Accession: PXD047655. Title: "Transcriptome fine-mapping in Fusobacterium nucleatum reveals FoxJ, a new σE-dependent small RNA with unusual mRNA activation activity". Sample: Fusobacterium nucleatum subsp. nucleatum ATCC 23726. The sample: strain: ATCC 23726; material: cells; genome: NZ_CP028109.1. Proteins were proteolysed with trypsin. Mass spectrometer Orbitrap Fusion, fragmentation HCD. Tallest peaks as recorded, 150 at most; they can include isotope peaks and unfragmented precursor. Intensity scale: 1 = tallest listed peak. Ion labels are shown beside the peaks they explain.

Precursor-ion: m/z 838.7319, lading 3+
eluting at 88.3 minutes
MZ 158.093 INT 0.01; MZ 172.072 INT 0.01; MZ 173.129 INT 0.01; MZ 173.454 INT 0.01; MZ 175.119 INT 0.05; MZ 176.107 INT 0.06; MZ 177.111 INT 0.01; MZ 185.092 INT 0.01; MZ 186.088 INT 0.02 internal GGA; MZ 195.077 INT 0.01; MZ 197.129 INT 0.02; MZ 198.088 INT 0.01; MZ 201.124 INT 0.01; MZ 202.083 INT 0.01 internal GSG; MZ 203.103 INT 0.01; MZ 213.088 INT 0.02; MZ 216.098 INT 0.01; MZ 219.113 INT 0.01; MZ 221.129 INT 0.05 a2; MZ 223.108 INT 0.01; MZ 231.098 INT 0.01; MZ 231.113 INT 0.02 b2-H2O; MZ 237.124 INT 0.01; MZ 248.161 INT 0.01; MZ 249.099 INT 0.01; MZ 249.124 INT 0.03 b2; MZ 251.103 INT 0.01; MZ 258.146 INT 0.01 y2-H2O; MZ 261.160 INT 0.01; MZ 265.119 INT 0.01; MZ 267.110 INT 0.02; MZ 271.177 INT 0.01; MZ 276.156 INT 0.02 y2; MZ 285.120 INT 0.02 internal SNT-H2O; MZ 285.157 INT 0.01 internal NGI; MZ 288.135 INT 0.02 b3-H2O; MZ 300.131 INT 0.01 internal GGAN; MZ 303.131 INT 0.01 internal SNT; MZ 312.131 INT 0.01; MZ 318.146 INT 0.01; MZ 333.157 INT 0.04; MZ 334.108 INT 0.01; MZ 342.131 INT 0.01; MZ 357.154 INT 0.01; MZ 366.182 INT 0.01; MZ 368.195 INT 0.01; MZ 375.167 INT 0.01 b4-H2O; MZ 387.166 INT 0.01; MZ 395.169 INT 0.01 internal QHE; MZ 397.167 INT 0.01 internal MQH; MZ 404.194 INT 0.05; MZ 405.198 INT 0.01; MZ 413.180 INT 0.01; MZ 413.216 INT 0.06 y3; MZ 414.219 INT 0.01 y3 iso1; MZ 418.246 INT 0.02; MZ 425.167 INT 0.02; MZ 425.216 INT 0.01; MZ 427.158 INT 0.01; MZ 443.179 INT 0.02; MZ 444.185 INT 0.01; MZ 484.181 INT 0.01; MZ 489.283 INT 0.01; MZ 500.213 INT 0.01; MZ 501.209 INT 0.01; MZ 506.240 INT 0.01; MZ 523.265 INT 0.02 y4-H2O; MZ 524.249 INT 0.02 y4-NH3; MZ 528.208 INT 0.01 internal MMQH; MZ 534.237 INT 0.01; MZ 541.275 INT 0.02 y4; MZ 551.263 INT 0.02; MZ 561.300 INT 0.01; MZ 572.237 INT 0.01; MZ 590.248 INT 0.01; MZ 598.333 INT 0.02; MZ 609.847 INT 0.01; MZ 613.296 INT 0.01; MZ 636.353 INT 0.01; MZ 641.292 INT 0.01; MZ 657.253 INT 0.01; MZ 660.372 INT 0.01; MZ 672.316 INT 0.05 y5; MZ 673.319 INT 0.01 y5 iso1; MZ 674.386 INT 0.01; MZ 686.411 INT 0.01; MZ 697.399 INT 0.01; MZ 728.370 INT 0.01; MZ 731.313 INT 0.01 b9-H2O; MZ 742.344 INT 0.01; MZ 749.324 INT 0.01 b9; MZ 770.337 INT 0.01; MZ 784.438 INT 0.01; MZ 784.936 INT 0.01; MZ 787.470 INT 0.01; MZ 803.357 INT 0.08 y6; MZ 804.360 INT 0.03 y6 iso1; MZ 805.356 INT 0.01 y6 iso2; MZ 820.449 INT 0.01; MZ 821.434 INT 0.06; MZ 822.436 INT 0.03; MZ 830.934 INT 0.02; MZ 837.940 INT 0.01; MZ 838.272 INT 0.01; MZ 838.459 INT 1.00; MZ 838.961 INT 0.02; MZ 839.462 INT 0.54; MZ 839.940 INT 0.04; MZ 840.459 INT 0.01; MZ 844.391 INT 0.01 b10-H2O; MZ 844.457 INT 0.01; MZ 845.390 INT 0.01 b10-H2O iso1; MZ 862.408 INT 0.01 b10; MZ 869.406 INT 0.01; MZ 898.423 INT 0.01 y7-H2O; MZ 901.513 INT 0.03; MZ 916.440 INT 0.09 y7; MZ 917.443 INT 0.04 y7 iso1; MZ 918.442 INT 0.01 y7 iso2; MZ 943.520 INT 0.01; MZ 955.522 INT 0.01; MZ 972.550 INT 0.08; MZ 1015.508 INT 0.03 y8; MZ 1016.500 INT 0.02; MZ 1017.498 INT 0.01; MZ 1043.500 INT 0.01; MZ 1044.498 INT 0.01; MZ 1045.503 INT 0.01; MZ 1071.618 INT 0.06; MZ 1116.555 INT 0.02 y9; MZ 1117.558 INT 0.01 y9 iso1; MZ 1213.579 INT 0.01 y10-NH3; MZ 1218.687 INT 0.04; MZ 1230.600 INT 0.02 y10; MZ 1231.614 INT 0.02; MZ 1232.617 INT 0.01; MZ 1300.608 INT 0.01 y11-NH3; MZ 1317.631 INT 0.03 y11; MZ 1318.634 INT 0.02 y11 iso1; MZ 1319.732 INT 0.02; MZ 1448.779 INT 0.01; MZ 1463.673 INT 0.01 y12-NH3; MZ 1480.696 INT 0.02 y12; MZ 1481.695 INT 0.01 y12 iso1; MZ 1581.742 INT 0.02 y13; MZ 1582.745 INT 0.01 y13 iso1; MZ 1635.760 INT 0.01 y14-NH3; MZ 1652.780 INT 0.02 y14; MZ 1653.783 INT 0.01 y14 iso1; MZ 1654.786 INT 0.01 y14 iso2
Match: FTGSGGANGIATYSNTVIMMQHEK, secure
Mass error: +2.4 ppm; Bond coverage: 15 of 23; Observed mass: 2513.174 Da